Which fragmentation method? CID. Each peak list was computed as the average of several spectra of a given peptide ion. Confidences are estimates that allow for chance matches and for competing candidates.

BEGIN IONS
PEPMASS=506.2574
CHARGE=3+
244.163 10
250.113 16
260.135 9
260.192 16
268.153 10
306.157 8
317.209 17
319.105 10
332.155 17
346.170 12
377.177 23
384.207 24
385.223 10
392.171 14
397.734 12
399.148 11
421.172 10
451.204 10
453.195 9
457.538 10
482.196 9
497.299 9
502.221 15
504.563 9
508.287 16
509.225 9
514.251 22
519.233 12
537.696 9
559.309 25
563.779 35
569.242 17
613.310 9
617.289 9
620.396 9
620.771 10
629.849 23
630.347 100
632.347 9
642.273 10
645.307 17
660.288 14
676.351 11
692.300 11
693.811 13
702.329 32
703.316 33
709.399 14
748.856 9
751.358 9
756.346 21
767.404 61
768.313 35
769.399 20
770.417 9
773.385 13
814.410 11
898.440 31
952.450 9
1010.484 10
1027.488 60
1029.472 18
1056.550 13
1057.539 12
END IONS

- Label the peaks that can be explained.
  630.347 -> y7, 767.404 -> y8, 1027.488 -> y10, 563.779 -> y11^2, 702.329 -> y13^2, 898.440 -> y9, 559.309 -> y6, 384.207 -> y8^2, 377.177 -> internal NYV, 514.251 -> y10^2, 317.209 -> y3, 645.307 -> y12^2, 260.192 -> y2, 392.171 -> internal YVE, 693.811 -> y13-17^2, 620.771 -> b12-17^2

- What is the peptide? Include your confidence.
  LNYVEMHAGNAGIK (confident, 99%)

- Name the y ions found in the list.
  y2, y3, y6, y7, y8, y9, y10, y11, y12 and y13.

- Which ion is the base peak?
  Assignment for m/z 630.347: y7, i.e. the last 7 residues (AGNAGIK), charge 1+.